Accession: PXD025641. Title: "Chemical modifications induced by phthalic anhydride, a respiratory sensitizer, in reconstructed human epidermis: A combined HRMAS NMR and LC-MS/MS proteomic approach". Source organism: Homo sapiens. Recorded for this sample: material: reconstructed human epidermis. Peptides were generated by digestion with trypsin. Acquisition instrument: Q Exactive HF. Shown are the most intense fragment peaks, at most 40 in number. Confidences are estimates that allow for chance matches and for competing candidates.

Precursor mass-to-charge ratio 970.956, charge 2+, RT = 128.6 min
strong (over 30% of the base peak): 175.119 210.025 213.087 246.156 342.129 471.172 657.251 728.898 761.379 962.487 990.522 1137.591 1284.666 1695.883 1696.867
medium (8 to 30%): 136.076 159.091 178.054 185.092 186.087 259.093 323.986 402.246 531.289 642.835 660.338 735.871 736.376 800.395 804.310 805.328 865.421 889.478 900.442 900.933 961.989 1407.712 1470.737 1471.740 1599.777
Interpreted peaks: {"471.172": "b4+", "1137.591": "y9+", "342.129": "b3+", "1284.666": "y10+", "213.087": "b2+", "990.522": "y8+", "657.251": "b5+", "761.379": "y6+", "175.119": "y1+", "1471.740": "y11+ isotope", "185.092": "a2+", "1470.737": "y11+", "889.478": "y7+", "736.376": "y11++ isotope", "735.871": "y11++", "159.091": "W immonium", "900.442": "y14++", "531.289": "y4+", "259.093": "int EE", "642.835": "y10++", "402.246": "y3+", "800.395": "y12++", "1599.777": "y12+"}
Top candidate: [+26.0157]-DAEEWFFTKTEELNR (confidence 90%)
PTMs: an acetaldehyde adduct on the N-terminus
Calculated monoisotopic mass: 1939.8952 Da
Explained intensity: 61%
Bonds covered: 12 of 14
From protein: Keratin, type I cytoskeletal 14 (KRT14, P02533)
Location: 301-315
Taxon: Homo sapiens
Order not shown by the fragments: T10-E11, L13-N14